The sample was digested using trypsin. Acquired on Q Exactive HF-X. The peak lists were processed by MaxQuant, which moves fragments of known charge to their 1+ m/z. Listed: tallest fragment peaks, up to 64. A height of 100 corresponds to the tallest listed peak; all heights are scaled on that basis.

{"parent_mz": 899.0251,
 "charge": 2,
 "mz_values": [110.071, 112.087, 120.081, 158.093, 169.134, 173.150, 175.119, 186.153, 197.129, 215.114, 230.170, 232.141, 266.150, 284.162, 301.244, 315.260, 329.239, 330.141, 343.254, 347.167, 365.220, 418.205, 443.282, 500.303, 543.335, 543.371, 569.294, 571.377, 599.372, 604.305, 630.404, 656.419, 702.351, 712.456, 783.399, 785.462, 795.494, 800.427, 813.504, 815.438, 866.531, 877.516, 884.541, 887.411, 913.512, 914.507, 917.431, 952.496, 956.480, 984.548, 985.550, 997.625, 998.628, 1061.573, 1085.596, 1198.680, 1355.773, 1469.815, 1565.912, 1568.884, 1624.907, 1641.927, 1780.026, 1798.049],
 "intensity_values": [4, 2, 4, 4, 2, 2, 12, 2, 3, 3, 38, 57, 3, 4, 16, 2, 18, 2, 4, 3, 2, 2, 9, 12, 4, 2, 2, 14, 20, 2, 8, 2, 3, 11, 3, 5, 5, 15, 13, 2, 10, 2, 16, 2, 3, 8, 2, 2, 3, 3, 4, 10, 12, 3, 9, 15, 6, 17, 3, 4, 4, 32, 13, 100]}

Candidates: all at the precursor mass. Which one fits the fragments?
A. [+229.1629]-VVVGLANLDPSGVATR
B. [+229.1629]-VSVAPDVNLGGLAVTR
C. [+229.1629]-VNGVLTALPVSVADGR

Answer: C

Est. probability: 0.99
Assigned peaks:
175.12 → y_1
232.14 → y_2
347.17 → y_3
418.21 → y_4
604.31 → y_6
800.43 → y_8
913.51 → y_9
984.55 → y_10
1085.60 → y_11
1198.68 → y_12
329.24 → b_1
443.28 → b_2
500.30 → b_3
599.37 → b_4
712.46 → b_5
813.50 → b_6
884.54 → b_7
997.63 → b_8
1565.91 → b_14
158.09 → y_1-NH3
215.11 → y_2-NH3
330.14 → y_3-NH3
783.40 → y_8-NH3
795.49 → b_6-H2O
866.53 → b_7-H2O
301.24 → a_1
571.38 → a_4
169.13 → int PV-CO
197.13 → int PV
266.15 → int PVS-H2O
284.16 → int PVS
569.29 → int PVSVAD
112.09 → immonium R-NH3
230.17 → whole tag
985.55 → y_10 M+1
998.63 → b_8 M+1